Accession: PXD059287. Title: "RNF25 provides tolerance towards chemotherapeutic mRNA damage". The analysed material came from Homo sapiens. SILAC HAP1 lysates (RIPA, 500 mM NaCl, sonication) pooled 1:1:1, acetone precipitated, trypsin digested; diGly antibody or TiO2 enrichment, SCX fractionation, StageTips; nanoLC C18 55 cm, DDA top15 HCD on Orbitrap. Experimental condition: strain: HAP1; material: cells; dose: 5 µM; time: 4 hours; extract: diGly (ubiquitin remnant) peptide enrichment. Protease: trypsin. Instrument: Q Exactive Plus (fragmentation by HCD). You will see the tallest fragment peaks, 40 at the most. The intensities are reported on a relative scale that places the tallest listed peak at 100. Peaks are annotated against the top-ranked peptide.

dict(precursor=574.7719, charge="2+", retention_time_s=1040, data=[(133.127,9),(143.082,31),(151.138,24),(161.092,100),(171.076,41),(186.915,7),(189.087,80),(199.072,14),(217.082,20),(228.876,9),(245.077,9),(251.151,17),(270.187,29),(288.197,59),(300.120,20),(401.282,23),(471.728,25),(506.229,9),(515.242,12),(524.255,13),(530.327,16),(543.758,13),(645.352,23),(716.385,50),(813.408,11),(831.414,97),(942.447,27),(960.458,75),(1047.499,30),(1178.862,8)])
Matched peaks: 133.13 = y1-H2O+ | 151.14 = y1+ | 161.09 = a2+ | 171.08 = b2-H2O+ | 189.09 = b2+ | 199.07 = internal SE-H2O | 217.08 = internal SE | 245.08 = internal ED | 251.15 = internal LH | 270.19 = y2-H2O+ | 288.20 = y2+ | 300.12 = b3-H2O+ | 401.28 = y3+ | 471.73 = y8-H2O++ | 515.24 = y9-H2O++ | 524.26 = y9++ | 530.33 = y4+ | 645.35 = y5+ | 716.39 = y6+ | 813.41 = y7-H2O+ | 831.41 = y7+ | 942.45 = y8-H2O+ | 960.46 = y8+ | 1047.50 = y9+
Candidate: TSEDADELHK(+4.03) [99%]
Calculated mass: 1147.5295 Da | Error: -0.2 ppm | Explained intensity: 91% | Bonds covered: 9 of 9 | Source protein: Nuclear pore complex protein Nup50 (NUP50, Q9UKX7) | Residues: 451-460 | Precursor neutral mass: 1147.529 Da